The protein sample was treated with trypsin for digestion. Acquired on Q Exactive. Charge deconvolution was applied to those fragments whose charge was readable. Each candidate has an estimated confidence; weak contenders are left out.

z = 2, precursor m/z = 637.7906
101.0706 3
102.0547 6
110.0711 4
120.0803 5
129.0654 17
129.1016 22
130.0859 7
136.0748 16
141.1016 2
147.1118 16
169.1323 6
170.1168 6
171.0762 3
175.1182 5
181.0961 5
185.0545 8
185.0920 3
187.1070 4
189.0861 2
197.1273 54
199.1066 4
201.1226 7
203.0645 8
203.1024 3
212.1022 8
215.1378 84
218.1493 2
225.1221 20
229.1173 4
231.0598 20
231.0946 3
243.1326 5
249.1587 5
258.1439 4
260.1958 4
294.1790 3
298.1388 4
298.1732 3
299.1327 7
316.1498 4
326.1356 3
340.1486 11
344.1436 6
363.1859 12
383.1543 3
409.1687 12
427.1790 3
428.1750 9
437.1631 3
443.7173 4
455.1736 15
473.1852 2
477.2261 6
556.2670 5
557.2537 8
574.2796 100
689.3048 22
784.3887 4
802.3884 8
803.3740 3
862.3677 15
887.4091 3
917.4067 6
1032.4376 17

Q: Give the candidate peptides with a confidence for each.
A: EIDDLDPNSEK (almost certain, 99%)

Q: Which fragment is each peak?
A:
- a1, 102.0547
- y1-H2O, 129.1016
- y1-NH3, 130.0859
- y1, 147.1118
- internal-ID-CO, 201.1226
- internal-DD-CO, 203.0645
- internal-PN, 212.1022
- a2, 215.1378
- b2-H2O, 225.1221
- internal-ID, 229.1173
- internal-DD, 231.0598
- b2, 243.1326
- y2-H2O, 258.1439
- internal-PNS, 299.1327
- b3-H2O, 340.1486
- internal-IDD, 344.1436
- y3, 363.1859
- internal-PNSE, 428.1750
- b4-H2O, 455.1736
- b4, 473.1852
- y4, 477.2261
- y5-H2O, 556.2670
- y5-NH3, 557.2537
- y5, 574.2796
- y6, 689.3048
- y7, 802.3884
- y8, 917.4067
- y9, 1032.4376

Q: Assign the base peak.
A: mz=574.2796; ion=y5; description=the last 5 residues (PNSEK), charge 1+